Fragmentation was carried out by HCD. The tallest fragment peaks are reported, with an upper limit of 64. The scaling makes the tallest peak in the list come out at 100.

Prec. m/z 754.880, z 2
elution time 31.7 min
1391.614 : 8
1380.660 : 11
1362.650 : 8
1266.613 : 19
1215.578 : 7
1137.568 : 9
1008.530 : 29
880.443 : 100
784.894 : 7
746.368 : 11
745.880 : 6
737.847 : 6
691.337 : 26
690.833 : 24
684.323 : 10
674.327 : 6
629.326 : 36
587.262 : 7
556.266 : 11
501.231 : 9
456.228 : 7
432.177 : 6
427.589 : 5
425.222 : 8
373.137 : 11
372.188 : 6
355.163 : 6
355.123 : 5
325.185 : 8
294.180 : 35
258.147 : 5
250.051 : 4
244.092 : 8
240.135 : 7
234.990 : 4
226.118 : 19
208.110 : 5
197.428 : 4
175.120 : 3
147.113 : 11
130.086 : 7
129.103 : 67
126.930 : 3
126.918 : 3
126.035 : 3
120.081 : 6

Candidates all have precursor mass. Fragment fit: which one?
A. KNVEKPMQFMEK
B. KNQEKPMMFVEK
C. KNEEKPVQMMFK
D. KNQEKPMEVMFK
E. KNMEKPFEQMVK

Choose C, KNEEKPVQMMFK.

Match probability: 90%
Interpreted peaks: y7+ = 880.443, y1-H2O+ = 129.103, b5+ = 629.326, y2+ = 294.180, y8+ = 1008.530, y11++ isotope = 691.337, y11++ = 690.833, b2-NH3+ = 226.118, y10+ = 1266.613, y1+ = 147.113, y4+ = 556.266, precursor-NH3++ = 746.368, int NEE = 373.137, y11+ = 1380.660, y5+ = 684.323, b4+ = 501.231, y9+ = 1137.568, y3+ = 425.222, int PVQ = 325.185, b11+ = 1362.650, int NE = 244.092, b10+ = 1215.578, int EK-H2O = 240.135, int PVQM = 456.228, y1-NH3+ = 130.086, b3+ = 372.188, immonium F = 120.081, precursor-H2O++ = 745.880, b3-NH3+ = 355.163, int NEE-H2O = 355.123, int EK = 258.147